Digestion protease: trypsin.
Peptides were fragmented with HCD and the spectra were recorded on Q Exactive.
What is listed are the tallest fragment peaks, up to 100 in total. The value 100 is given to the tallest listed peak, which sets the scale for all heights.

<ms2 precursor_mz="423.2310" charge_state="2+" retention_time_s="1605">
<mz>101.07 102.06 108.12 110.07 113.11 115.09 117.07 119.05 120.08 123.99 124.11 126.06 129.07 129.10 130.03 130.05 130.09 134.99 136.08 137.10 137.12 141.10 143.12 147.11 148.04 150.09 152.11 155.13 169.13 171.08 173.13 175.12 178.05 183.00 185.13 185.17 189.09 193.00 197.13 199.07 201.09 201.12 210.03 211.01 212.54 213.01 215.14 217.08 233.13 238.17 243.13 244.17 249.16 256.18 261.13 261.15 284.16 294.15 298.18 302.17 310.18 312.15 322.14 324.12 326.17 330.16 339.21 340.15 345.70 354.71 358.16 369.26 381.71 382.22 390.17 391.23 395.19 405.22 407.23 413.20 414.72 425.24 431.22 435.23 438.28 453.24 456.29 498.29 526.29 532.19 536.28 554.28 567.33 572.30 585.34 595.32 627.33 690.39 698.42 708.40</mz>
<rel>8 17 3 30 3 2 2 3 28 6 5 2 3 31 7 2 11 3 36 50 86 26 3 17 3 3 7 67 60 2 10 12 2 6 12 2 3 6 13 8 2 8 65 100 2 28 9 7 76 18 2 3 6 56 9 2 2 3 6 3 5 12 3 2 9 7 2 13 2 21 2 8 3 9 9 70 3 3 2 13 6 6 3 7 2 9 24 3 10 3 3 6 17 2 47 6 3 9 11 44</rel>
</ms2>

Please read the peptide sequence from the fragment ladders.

The 2+ precursor at m/z 423.2310 corresponds to a neutral mass of 844.447 Da.

y-ion ladder, read starting at the C-terminus, from H2O plus a proton (19.018):
y1 155.13: +136.11 = K(+8.01)
y2 256.18: +101.05 = T
y3 369.26: +113.08 = L/I
y4 456.29: +87.03 = S
y5 585.34: +129.05 = E
y6 698.42: +113.08 = L/I
What remains between the final y ion and the whole peptide (MH+)? 147.03 = M(+15.99)

With a proton (1.007) as the starting point, the b ladder from the N-terminus reads:
b2 261.13: +260.12 = tentatively L/I + M(+15.99), or P + Y, order unknown
b3 390.17: +129.04 = E

Peptide match M(+15.99)IESLTK(+8.01); calc. mass 844.446 Da. Telling L from I takes more than these masses.

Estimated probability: 99%
Explained peaks: 102.06 E immonium, 137.12 y(1)-H2O, 155.13 y(1), 197.13 b(2)-CH4SO, 233.13 a(2), 238.17 y(2)-H2O, 256.18 y(2), 261.13 b(2), 284.16 int(SLT-H2O), 302.17 int(SLT), 312.15 int(IES-H2O), 326.17 b(3)-CH4SO, 330.16 int(IES), 369.26 y(3), 390.17 b(3), 391.23 precursor-CH4SO++, 413.20 b(4)-CH4SO, 414.72 precursor-NH3++, 431.22 int(ESLT), 438.28 y(4)-H2O, 456.29 y(4), 526.29 b(5)-CH4SO, 567.33 y(5)-H2O, 585.34 y(5), 698.42 y(6)